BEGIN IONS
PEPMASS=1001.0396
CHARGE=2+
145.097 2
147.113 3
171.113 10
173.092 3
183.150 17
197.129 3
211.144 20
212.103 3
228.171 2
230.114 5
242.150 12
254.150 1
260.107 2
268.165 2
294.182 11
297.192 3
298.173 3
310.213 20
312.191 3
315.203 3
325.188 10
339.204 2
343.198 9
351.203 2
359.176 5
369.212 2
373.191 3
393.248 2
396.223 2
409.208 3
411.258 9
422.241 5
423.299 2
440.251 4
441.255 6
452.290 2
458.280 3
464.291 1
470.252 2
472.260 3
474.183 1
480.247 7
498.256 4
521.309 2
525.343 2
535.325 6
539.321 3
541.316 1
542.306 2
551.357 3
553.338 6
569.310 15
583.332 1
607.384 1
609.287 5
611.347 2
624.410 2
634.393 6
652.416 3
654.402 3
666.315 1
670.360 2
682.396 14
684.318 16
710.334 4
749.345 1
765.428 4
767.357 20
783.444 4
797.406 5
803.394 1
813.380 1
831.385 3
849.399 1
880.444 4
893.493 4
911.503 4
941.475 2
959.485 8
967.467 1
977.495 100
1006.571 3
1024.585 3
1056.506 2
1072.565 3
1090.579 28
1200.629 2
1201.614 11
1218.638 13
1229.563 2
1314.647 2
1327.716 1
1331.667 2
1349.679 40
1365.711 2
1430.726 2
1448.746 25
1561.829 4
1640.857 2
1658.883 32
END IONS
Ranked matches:
1. LGATPIVMQLPIGTEADFK, 99%
Precursor error: -0.3 ppm
Share of listed intensity explained: 86%
Source protein: Elongation factor G (fusA1, A0ABY3Z3I9)
Protein positions: 160-178
Species: Streptomyces rimosus
Explained peaks:
- 145.097: int(AT-CO)
- 147.113: y1
- 171.113: b2
- 173.092: int(AT)
- 183.150: int(PI-CO)
- 211.144: int(PI)
- 212.103: int(GAT-H2O)
- 230.114: int(GAT)
- 242.150: b3
- 260.107: int(MQ)
- 268.165: int(PIG)
- 294.182: y2
- 310.213: int(PIV)
- 312.191: int(TPI)
- 315.203: a4
- 325.188: b4-H2O
- 339.204: int(QLP)
- 343.198: b4
- 359.176: int(VMQ)
- 369.212: int(PIGT)
- 373.191: int(MQL)
- 409.208: y3
- 411.258: int(TPIV)
- 422.241: b5-H2O
- 440.251: b5
- 441.255: int(PIVM)
- 452.290: int(QLPI)
- 472.260: int(IVMQ)
- 480.247: y4
- 498.256: int(PIGTE)
- 525.343: a6
- 535.325: b6-H2O
- 553.338: b6
- 569.310: int(PIVMQ)
- 609.287: y5
- 634.393: b7-H2O
- 682.396: int(PIVMQL)
- 710.334: y6
- 749.345: y7-H2O
- 765.428: b8-H2O
- 767.357: y7
- 783.444: b8
- 880.444: y8
- 893.493: b9-H2O
- 911.503: b9
- 959.485: y9-H2O
- 977.495: y9
- 1006.571: b10-H2O
- 1024.585: b10
- 1072.565: y10-H2O
- 1090.579: y10
- 1200.629: y11-H2O
- 1201.614: y11-NH3
- 1218.638: y11
- 1331.667: y12-H2O
- 1349.679: y12
- 1430.726: y13-H2O
- 1448.746: y13
- 1561.829: y14
- 1658.883: y15

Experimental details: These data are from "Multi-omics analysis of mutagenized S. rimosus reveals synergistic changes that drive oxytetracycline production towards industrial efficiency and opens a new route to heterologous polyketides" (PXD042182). Species of origin: Streptomyces rimosus subsp. rimosus. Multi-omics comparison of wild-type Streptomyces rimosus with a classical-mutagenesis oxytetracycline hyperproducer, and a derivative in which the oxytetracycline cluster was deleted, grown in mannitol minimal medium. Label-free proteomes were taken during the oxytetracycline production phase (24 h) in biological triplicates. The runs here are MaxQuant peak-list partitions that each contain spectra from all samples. The sample: material: cells. Peptides were generated by digestion with trypsin. Spectra from Q Exactive HF. Multiply charged fragments may be listed at their singly charged m/z, since the data were charge-deconvoluted.